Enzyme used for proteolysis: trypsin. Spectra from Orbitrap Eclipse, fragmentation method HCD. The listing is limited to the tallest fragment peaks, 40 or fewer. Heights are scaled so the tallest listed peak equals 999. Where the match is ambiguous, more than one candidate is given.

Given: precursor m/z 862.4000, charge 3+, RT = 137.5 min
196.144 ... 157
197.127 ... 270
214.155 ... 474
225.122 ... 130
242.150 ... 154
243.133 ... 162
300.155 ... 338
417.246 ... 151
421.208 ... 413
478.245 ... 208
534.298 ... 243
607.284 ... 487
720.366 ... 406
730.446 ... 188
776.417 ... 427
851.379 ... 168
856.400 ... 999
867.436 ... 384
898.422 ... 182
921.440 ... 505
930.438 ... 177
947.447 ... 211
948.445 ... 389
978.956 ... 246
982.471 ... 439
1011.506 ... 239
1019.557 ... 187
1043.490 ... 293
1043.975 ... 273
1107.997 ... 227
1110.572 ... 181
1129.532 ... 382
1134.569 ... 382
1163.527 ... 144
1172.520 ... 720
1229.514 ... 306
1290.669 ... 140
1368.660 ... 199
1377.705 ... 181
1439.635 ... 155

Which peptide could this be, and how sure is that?
QLEEEDGSRDSPLFDFIESCLR, high, 99%

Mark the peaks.
ion	m/z
a2	214.155
b2-NH3	225.122
b2	242.150
internal-LE	243.133
y4	478.245
y5	607.284
y6	720.366
parent-H2O+++	856.400
y7	867.436
y16++	921.440
y17++	978.956
y8	982.471
y18++	1043.490
y19++	1107.997
y9	1129.532
y20-H2O++	1163.527
y20++	1172.520
b13-NH3	1439.635

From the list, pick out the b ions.
b2.

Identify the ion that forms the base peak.
At m/z 856.400 the ion is parent-H2O+++, which denotes the whole peptide after loss of water.

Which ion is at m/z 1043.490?
The signal at m/z 1043.490 corresponds to y18++, namely the last 18 residues (EDGSRDSPLFDFIESCLR), charge 2+.